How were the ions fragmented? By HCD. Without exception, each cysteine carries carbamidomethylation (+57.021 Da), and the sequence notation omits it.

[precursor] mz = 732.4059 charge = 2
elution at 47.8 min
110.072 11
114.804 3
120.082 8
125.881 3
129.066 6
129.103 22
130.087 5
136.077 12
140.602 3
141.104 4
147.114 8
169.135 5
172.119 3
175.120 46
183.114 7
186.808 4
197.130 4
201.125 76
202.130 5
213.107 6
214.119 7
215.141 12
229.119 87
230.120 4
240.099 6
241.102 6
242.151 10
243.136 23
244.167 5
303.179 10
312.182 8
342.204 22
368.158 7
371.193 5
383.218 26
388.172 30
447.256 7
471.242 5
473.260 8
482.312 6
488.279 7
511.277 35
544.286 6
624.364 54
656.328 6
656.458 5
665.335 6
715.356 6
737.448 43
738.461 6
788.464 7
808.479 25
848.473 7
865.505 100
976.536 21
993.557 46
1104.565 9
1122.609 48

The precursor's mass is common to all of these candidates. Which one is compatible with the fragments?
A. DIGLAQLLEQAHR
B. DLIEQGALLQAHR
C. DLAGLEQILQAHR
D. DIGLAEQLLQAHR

B; DLIEQGALLQAHR. The b and y ion matches total 5 for A, 14 for B, 8 for C and 8 for D.

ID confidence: 0.99
Fragment ions: y1 +R (175.120), y2 +H (312.182), y3 +A (383.218), y4 +Q (511.277), y5 +L (624.364), y6 +L (737.448), y7 +A (808.479), y8 +G (865.505), y9 +Q (993.557), y10 +E (1122.609), b2 +DL (229.119), b3 +I (342.204), b4 +E (471.242), b6 +QG (656.328), y8-NH3 (848.473), y9-NH3 (976.536), a2 (201.125), GA internal (129.066), IE-CO internal (215.141), LQ internal (242.151), IE internal (243.136), IEQ internal (371.193), imm H (110.072), a2 13C (202.130), b2 13C (230.120)